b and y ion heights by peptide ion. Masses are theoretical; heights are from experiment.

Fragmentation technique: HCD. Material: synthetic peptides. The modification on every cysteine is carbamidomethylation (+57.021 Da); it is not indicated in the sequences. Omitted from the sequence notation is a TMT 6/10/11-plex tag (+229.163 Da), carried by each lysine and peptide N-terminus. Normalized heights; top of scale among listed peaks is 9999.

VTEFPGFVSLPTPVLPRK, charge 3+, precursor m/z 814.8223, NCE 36
315.218 <200> <y(3)²⁺>
329.239 <1400> <b(1)>
371.760 <200> <y(4)²⁺>
376.276 <400> <y(1)>
430.286 <600> <b(2)>
469.821 <1600> <y(6)²⁺>
520.345 <100> <y(7)²⁺>
559.329 <3100> <b(3)>
568.871 <4899> <y(8)²⁺>
625.413 <800> <y(9)²⁺>
629.430 <600> <y(3)>
668.929 <900> <y(10)²⁺>
706.397 <5800> <b(4)>
718.464 <500> <y(11)²⁺>
742.514 <300> <y(4)>
791.998 <200> <y(12)²⁺>
803.450 <200> <b(5)>
820.508 <300> <y(13)²⁺>
841.582 <100> <y(5)>
860.472 <4199> <b(6)>
869.035 <2600> <y(14)²⁺>
938.635 <2400> <y(6)>
942.569 <800> <y(15)²⁺>
1007.540 <2800> <b(7)>
1034.096 <100> <b(17)²⁺>
1039.682 <800> <y(7)>
1057.614 <800> <y(17)²⁺>
1106.608 <900> <b(8)>
1136.735 <9999> <y(8)>
1193.640 <1700> <b(9)>
1249.819 <700> <y(9)>
1306.724 <800> <b(10)>
1336.851 <1800> <y(10)>
1435.920 <500> <y(11)>
1504.825 <100> <b(12)>
1582.988 <200> <y(12)>
1640.010 <200> <y(13)>
1737.062 <500> <y(14)>

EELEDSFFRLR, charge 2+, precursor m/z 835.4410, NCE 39
175.119 <4399> <y(1)>
288.203 <2099> <y(2)>
359.213 <5400> <b(1)>
413.240 <1100> <y(6)²⁺>
444.304 <500> <y(3)>
470.754 <300> <y(7)²⁺>
488.255 <7299> <b(2)>
591.373 <300> <y(4)>
591.817 <300> <y(9)²⁺>
601.339 <2400> <b(3)>
656.338 <500> <y(10)²⁺>
691.843 <2400> <b(9)²⁺>
730.382 <3100> <b(4)>
738.441 <300> <y(5)>
748.385 <1899> <b(10)²⁺>
825.473 <5200> <y(6)>
845.409 <9999> <b(5)>
932.441 <2500> <b(6)>
940.500 <700> <y(7)>
1079.509 <1500> <b(7)>
1182.627 <200> <y(9)>
1226.578 <600> <b(8)>
1311.669 <200> <y(10)>

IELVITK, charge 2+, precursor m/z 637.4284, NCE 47
343.254 <4099> <b(1)>
376.276 <3100> <y(1)>
472.297 <9999> <b(2)>
477.323 <3899> <y(2)>
585.381 <5898> <b(3)>
590.407 <2400> <y(3)>
684.449 <3100> <b(4)>
689.476 <800> <y(4)>
797.533 <700> <b(5)>
802.560 <400> <y(5)>
898.581 <100> <b(6)>
931.603 <300> <y(6)>

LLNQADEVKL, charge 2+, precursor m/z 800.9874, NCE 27
343.254 <6201> <b(1)>
456.338 <3701> <b(2)>
489.360 <3701> <y(2)>
570.381 <2600> <b(3)>
588.428 <2600> <y(3)>
698.440 <2300> <b(4)>
717.471 <6801> <y(4)>
735.440 <9999> <b(9)²⁺>
769.477 <3601> <b(5)>
832.498 <1500> <y(5)>
884.504 <6000> <b(6)>
903.535 <1899> <y(6)>
1013.547 <1300> <b(7)>
1112.615 <1999> <b(8)>
1145.636 <3100> <y(8)>
1258.720 <2700> <y(9)>

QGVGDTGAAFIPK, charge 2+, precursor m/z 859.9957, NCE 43
358.229 <3200> <b(1)>
376.276 <2199> <y(1)>
415.250 <3100> <b(2)>
473.328 <9999> <y(2)>
514.319 <1899> <b(3)>
571.340 <600> <b(4)>
586.413 <500> <y(3)>
686.367 <3601> <b(5)>
733.481 <200> <y(4)>
787.415 <500> <b(6)>
844.436 <1600> <b(7)>
915.473 <2099> <b(8)>
986.510 <2199> <b(9)>
1133.579 <800> <b(10)>
1246.663 <100> <b(11)>

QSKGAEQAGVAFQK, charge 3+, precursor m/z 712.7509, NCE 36
120.081 <606> <F immonium>
358.229 <1515> <b(1)>
376.276 <4848> <y(1)>
401.763 <606> <b(3)²⁺>
430.274 <909> <b(4)²⁺>
445.261 <303> <b(2)>
465.792 <909> <b(5)²⁺>
504.334 <3635> <y(2)>
530.314 <4545> <b(6)²⁺>
539.316 <303> <y(8)²⁺>
594.343 <6362> <b(7)²⁺>
629.861 <4848> <b(8)²⁺>
639.356 <303> <y(10)²⁺>
651.403 <3940> <y(3)>
658.372 <9999> <b(9)²⁺>
707.906 <5756> <b(10)²⁺>
722.440 <6664> <y(4)>
743.425 <4848> <b(11)²⁺>
816.959 <1212> <b(12)²⁺>
821.508 <909> <y(5)>
878.530 <3635> <y(6)>
880.988 <909> <b(13)²⁺>
890.012 <2424> <y(13)²⁺>
930.577 <303> <b(5)>
949.567 <2121> <y(7)>
1059.620 <909> <b(6)>
1077.625 <909> <y(8)>
1187.678 <606> <b(7)>
1206.668 <606> <y(9)>
1258.716 <606> <b(8)>
1315.737 <606> <b(9)>
1334.727 <606> <y(11)>
1414.805 <303> <b(10)>
1485.843 <303> <b(11)>

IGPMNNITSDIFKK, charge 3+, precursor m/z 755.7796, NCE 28
343.254 <3300> <b(1)>
367.270 <300> <y(2)²⁺>
376.276 <1600> <y(1)>
400.276 <800> <b(2)>
440.805 <600> <y(3)²⁺>
497.347 <9999> <y(4)²⁺>
554.860 <400> <y(5)²⁺>
598.376 <400> <y(6)²⁺>
648.900 <1300> <y(7)²⁺>
705.442 <600> <y(8)²⁺>
762.464 <500> <y(9)²⁺>
856.455 <1300> <b(6)>
880.602 <900> <y(3)>
933.532 <1300> <y(12)²⁺>
945.532 <1600> <b(13)²⁺>
962.042 <4299> <y(13)²⁺>
969.539 <500> <b(7)>
1272.646 <1800> <b(10)>
1296.793 <700> <y(7)>

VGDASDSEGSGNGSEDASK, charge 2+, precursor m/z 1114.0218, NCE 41
329.239 <3100> <b(1)>
376.276 <3100> <y(1)>
386.260 <1200> <b(2)>
463.308 <2500> <y(2)>
501.287 <9999> <b(3)>
534.345 <5297> <y(3)>
572.324 <1300> <b(4)>
649.372 <1100> <y(4)>
659.356 <900> <b(5)>
774.383 <4199> <b(6)>
861.415 <800> <b(7)>
865.446 <600> <y(6)>
922.468 <600> <y(7)>
990.458 <900> <b(8)>
1093.532 <600> <y(9)>
1134.511 <500> <b(10)>

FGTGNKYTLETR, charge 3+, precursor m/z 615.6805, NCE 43
175.119 <4799> <y(1)>
276.167 <9999> <y(2)>
377.239 <1600> <b(1)>
405.209 <500> <y(3)>
434.260 <900> <b(2)>
532.319 <3000> <b(6)²⁺>
535.308 <700> <b(3)>
570.335 <200> <y(7)²⁺>
592.329 <900> <b(4)>
613.850 <1600> <b(7)²⁺>
619.341 <800> <y(5)>
627.356 <200> <y(8)²⁺>
655.867 <700> <y(9)²⁺>
664.374 <1700> <b(8)²⁺>
706.372 <1100> <b(5)>
720.916 <600> <b(9)²⁺>
734.901 <600> <y(11)²⁺>
782.404 <700> <y(6)>
785.438 <400> <b(10)²⁺>
835.961 <500> <b(11)²⁺>